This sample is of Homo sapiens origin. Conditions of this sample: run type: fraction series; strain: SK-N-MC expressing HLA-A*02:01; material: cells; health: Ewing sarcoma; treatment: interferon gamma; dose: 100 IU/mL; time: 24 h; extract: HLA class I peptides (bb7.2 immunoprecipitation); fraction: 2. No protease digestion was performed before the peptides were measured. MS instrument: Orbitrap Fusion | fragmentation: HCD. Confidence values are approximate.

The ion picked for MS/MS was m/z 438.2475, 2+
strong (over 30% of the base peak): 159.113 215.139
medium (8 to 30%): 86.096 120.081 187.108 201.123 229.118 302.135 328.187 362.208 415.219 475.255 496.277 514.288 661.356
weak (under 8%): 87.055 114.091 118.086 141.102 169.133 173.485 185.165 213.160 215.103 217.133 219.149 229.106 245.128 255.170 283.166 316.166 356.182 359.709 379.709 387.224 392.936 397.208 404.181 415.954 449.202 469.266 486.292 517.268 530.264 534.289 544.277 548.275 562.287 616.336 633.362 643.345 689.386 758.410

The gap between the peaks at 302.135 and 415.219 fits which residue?
The interval measures 113.084 and matches leucine or isoleucine (L/I), residue mass 113.084.

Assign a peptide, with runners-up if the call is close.
SVDLVFPV (very high, 99%)

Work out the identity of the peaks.
ion	m/z
y1 +V	118.086
y2 +P	215.139
y3 +F	362.208
y6 +DLV	689.386
b2 +SV	187.108
b3 +D	302.135
b4 +L	415.219
b5 +V	514.288
b6 +F	661.356
b7 +P	758.410
b4-H2O	397.208
b5-H2O	496.277
b6-H2O	643.345
a2	159.113
a4	387.224
a5	486.292
a6	633.362
int(LV-CO)	185.165
int(DL-CO)	201.123
int(LV)	213.160
int(VD)	215.103
int(FP-CO)	217.133
int(DL)	229.118
int(FP)	245.128
int(VDL)	328.187
int(DLVF)	475.255
immonium L/I	86.096
immonium F	120.081